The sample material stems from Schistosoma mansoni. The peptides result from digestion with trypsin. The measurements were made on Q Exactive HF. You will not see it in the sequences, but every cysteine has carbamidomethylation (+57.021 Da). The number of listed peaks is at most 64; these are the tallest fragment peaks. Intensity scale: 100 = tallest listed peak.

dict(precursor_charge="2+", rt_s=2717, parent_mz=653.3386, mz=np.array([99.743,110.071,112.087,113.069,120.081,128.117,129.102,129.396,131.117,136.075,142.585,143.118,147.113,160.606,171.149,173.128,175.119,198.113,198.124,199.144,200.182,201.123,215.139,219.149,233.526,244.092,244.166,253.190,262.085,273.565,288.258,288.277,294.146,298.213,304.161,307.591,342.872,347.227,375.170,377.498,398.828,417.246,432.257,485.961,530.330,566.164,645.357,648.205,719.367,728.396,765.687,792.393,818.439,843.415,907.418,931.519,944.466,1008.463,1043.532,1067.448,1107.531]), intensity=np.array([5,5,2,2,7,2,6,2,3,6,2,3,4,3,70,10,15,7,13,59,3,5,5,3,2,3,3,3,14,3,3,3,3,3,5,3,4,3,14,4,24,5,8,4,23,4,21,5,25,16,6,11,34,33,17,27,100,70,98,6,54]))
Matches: {"VVVTDM(ox)DLIER": "99%"}
Modifications: oxidation on M6; Chemical formula: C55H96N14O20S; Calculated mass: 1304.6646 Da; Matched intensity: 66%; Bonds covered: 9 of 10; Protein match: E1 ubiquitin-activating enzyme (A0A3Q0KRK3); Location: 499-509; Protein's organism: Schistosoma mansoni; Measured neutral mass: 1304.663 Da
Annotated peaks: 112.087 R-NH3 immonium | 171.149 a2 | 175.119 y1 | 199.144 b2 | 298.213 b3 | 304.161 y2 | 417.246 y3 | 530.330 y4 | 645.357 y5 | 728.396 y6-CH4SO | 792.393 y6 | 843.415 y7-CH4SO | 907.418 y7 | 944.466 y8-CH4SO | 1008.463 y8 | 1043.532 y9-CH4SO | 1107.531 y9